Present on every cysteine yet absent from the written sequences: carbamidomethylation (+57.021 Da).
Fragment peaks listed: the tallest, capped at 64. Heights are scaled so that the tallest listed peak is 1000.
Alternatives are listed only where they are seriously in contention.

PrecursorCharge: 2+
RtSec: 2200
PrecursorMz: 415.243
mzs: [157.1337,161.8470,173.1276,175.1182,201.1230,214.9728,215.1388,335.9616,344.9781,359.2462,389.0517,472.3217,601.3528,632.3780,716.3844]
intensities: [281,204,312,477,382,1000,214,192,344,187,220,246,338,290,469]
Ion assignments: 175.12 -> y1 | 716.38 -> y6 | 201.12 -> a2 | 472.32 -> y4 | 359.25 -> y3
Sequence: IDELIAR
Certainty: low, 60%
Competing matches: IDELLAR, very low, 35%

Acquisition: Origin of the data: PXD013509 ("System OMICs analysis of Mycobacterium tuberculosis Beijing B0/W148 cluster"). Organism(s): Mycobacterium tuberculosis. The protein sample was treated with trypsin for digestion. Recorded on Q Exactive.